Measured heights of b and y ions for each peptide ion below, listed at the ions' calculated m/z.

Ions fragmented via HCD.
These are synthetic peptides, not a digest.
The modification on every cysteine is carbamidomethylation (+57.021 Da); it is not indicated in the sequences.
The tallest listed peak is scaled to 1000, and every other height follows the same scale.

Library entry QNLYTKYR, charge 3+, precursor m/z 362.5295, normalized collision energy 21
m/z: 175.119 | I: 77 y1
m/z: 233.642 | I: 87 y3²⁺
m/z: 243.109 | I: 13 b2
m/z: 284.166 | I: 780 y4²⁺
m/z: 338.182 | I: 521 y2
m/z: 356.193 | I: 11 b3
m/z: 365.698 | I: 1000 y5²⁺
m/z: 422.240 | I: 377 y6²⁺
m/z: 466.277 | I: 301 y3
m/z: 479.261 | I: 210 y7²⁺
m/z: 567.325 | I: 411 y4
m/z: 730.388 | I: 164 y5

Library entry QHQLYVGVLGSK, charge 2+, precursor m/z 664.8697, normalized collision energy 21
m/z: 266.125 | I: 552 b2
m/z: 291.166 | I: 180 y3
m/z: 394.183 | I: 206 b3
m/z: 404.250 | I: 159 y4
m/z: 507.267 | I: 111 b4
m/z: 560.340 | I: 421 y6
m/z: 600.840 | I: 383 y11²⁺
m/z: 659.409 | I: 419 y7
m/z: 670.331 | I: 44 b5
m/z: 769.399 | I: 53 b6
m/z: 822.472 | I: 722 y8
m/z: 935.556 | I: 528 y9
m/z: 1038.573 | I: 35 b9
m/z: 1063.615 | I: 1000 y10

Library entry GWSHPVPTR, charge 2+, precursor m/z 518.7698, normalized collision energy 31
m/z: 175.119 | I: 44 y1
m/z: 244.108 | I: 62 b2
m/z: 276.167 | I: 3 y2
m/z: 285.174 | I: 18 y5²⁺
m/z: 331.140 | I: 12 b3
m/z: 353.703 | I: 164 y6²⁺
m/z: 373.219 | I: 95 y3
m/z: 397.219 | I: 87 y7²⁺
m/z: 468.199 | I: 102 b4
m/z: 472.288 | I: 35 y4
m/z: 490.259 | I: 15 y8²⁺
m/z: 565.252 | I: 9 b5
m/z: 569.341 | I: 1000 y5
m/z: 664.320 | I: 29 b6
m/z: 706.399 | I: 76 y6
m/z: 793.432 | I: 95 y7
m/z: 862.421 | I: 5 b8

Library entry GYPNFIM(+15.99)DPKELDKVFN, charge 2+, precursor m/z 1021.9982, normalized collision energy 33
m/z: 133.061 | I: 156 y1
m/z: 280.129 | I: 325 y2
m/z: 379.198 | I: 112 y3
m/z: 432.188 | I: 91 b4
m/z: 507.293 | I: 223 y4
m/z: 579.256 | I: 277 b5
m/z: 622.320 | I: 109 y5
m/z: 692.340 | I: 194 b6
m/z: 882.437 | I: 184 b15²⁺
m/z: 911.956 | I: 568 y15²⁺
m/z: 955.971 | I: 115 b16²⁺
m/z: 1089.594 | I: 1000 y9
m/z: 1351.656 | I: 177 y11
m/z: 1464.740 | I: 123 y12

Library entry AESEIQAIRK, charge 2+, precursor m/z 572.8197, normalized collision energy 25
m/z: 147.113 | I: 58 y1
m/z: 201.087 | I: 347 b2
m/z: 288.119 | I: 87 b3
m/z: 303.214 | I: 180 y2
m/z: 308.200 | I: 4 y5²⁺
m/z: 364.742 | I: 43 y6²⁺
m/z: 416.298 | I: 81 y3
m/z: 417.162 | I: 196 b4
m/z: 429.264 | I: 61 y7²⁺
m/z: 472.780 | I: 1000 y8²⁺
m/z: 487.335 | I: 227 y4
m/z: 499.767 | I: 72 b9²⁺
m/z: 530.246 | I: 95 b5
m/z: 537.301 | I: 171 y9²⁺
m/z: 615.394 | I: 479 y5
m/z: 658.304 | I: 40 b6
m/z: 728.478 | I: 245 y6
m/z: 729.341 | I: 52 b7
m/z: 842.425 | I: 24 b8
m/z: 857.520 | I: 84 y7
m/z: 944.552 | I: 336 y8
m/z: 998.527 | I: 57 b9
m/z: 1073.595 | I: 6 y9

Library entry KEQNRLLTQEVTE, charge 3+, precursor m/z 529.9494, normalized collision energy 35
m/z: 148.060 | I: 909 y1
m/z: 249.108 | I: 827 y2
m/z: 258.145 | I: 33 b2
m/z: 385.219 | I: 35 b6²⁺
m/z: 441.761 | I: 66 b7²⁺
m/z: 492.285 | I: 148 b8²⁺
m/z: 556.315 | I: 369 b9²⁺
m/z: 620.836 | I: 1000 b10²⁺
m/z: 670.370 | I: 181 b11²⁺
m/z: 720.894 | I: 127 b12²⁺
m/z: 769.432 | I: 39 b6
m/z: 882.516 | I: 120 b7
m/z: 1111.622 | I: 39 b9
m/z: 1240.664 | I: 104 b10

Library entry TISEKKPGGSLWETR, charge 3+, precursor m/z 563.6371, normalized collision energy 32
m/z: 175.119 | I: 589 y1
m/z: 215.139 | I: 320 b2
m/z: 276.167 | I: 271 y2
m/z: 296.148 | I: 27 y4²⁺
m/z: 302.171 | I: 27 b3
m/z: 405.209 | I: 127 y3
m/z: 501.754 | I: 141 y9²⁺
m/z: 565.801 | I: 253 y10²⁺
m/z: 591.289 | I: 242 y4
m/z: 629.849 | I: 145 y11²⁺
m/z: 704.373 | I: 71 y5
m/z: 737.886 | I: 735 y13²⁺
m/z: 794.428 | I: 58 y14²⁺
m/z: 848.426 | I: 110 y7
m/z: 905.448 | I: 68 y8
m/z: 1002.500 | I: 1000 y9
m/z: 1130.595 | I: 72 y10